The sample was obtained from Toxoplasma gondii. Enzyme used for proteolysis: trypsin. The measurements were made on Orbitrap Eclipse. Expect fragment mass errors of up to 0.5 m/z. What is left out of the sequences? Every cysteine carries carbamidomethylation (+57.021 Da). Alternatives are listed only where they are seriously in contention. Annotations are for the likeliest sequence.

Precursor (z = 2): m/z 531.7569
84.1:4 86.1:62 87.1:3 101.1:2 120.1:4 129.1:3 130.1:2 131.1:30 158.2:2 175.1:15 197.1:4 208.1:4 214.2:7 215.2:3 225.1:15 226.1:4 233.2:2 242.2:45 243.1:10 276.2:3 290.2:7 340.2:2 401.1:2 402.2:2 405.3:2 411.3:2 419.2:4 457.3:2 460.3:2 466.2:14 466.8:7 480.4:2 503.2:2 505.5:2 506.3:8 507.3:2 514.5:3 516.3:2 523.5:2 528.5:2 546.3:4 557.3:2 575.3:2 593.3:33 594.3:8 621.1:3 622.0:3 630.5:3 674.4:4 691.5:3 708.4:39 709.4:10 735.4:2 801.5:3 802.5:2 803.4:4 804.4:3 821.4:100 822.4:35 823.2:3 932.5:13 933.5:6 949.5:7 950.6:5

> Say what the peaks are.
y1-17 at 158.2, y1 at 175.1, a2 at 214.2, b2-17 at 225.1, b2 at 242.2, y2 at 290.2, y3-17 at 402.2, y3 at 419.2, y8-18(2+) at 466.2, y4 at 506.3, y4 iso1 at 507.3, b5 at 557.3, y5-18 at 575.3, y5 at 593.3, y5 iso1 at 594.3, y6 at 708.4, y6 iso1 at 709.4, y7-18 at 803.4, y7 at 821.4, y7 iso1 at 822.4, y8-17 at 932.5, y8-17 iso1 at 933.5, y8 at 949.5, y8 iso1 at 950.6

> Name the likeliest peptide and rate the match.
  LQLDSSEDR (prob. 99%)

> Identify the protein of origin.
Myosin light chain 3, related protein (TGME49_250840, S8EP93), residues 81 to 89.

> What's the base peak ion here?
m/z 821.4 is y7: the last 7 residues (LDSSEDR), charge 1+.

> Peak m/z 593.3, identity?
m/z 593.3 represents y5, namely the last 5 residues (SSEDR), charge 1+.

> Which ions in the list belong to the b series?
b2 and b5.